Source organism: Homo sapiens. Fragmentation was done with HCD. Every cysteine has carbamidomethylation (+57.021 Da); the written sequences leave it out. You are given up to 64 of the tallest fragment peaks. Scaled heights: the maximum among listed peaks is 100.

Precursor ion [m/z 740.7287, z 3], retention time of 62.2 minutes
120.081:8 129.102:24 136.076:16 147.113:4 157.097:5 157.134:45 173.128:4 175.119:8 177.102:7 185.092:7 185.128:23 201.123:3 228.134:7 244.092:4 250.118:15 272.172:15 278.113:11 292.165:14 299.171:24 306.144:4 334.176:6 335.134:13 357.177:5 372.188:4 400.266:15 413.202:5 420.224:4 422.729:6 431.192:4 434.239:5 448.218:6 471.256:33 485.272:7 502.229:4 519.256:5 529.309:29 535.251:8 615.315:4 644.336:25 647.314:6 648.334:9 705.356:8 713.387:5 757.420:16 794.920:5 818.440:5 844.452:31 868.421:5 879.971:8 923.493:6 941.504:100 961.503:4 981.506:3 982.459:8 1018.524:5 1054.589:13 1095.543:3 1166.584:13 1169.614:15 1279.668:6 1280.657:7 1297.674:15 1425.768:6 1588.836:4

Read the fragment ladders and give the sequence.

The neutral mass calculated from the precursor m/z 740.7287 and charge 3+ is 2219.164 Da.

y ions, from the C-terminus, starting at water plus a proton (19.018):
y1 175.119: +156.101 = R
y2 272.172: +97.053 = P
y3 400.266: +128.094 = K
y4 529.309: +129.043 = E
y5 644.336: +115.027 = D
y6 757.420: +113.084 = L/I
y7 844.452: +87.032 = S
y8 941.504: +97.052 = P
y9 1054.589: +113.085 = L/I
y10 1169.614: +115.025 = D
y11 1297.674: +128.060 = Q
y12 1425.768: +128.094 = K
y13 1588.836: +163.068 = Y
From the last y ion up to MH+: 631.34 = a gap (residues unknown)

b ladder (N-terminus first), start = proton (1.007):
b2 185.128: +184.121 = a gap (could be A + L/I, in either order)
b3 299.171: +114.043 = N
b5 519.256: +220.085 = a gap (could be G + Y, in either order)
b 923.493: +404.237 = a gap (residues unknown)
b 1166.584: +243.091 = a gap (could be D + Q, or E + N, or G + W, in either order)
b 1279.668: +113.084 = L/I

Given the precursor mass, the b ion at 519.256 and the y ion at 1588.836 break bonds that are 113.09 apart: L/I

These singly charged ions give only part of the sequence: [184.121]N[220.085]LYKQDLPSLDEKPR. Leu and Ile weigh the same, so both are written L.

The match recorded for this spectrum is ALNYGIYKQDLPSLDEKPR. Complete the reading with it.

184.121: AL, 184.121 by calculation
220.085: YG, 220.085 by calculation
Calculated mass 2219.159 Da; observed 2219.164 Da.

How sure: 99%
Interpreted peaks:
136.076: imm Y
157.097: internal PS-CO
157.134: a2
173.128: internal SL-CO
175.119: y1
185.092: internal PS
185.128: b2
201.123: internal SL
228.134: internal LN
244.092: internal QD
250.118: internal NY-CO
272.172: y2
278.113: internal NY
292.165: internal YK
299.171: b3
334.176: internal YGI
335.134: internal NYG
357.177: internal QDL
372.188: internal KQD
400.266: y3
413.202: internal DLPS
420.224: internal YKQ
422.729: y7^2
448.218: internal LNYG
471.256: y8^2
485.272: internal KQDL
502.229: b5-NH3
519.256: b5
529.309: y4
535.251: internal YKQD
615.315: b6-NH3
644.336: y5
713.387: y12^2
757.420: y6
794.920: y13^2
844.452: y7
879.971: y15^2
923.493: b8
941.504: y8
961.503: y16^2
1018.524: y17^2
1054.589: y9
1166.584: b10
1169.614: y10
1279.668: b11
1280.657: y11-NH3
1297.674: y11
1425.768: y12
1588.836: y13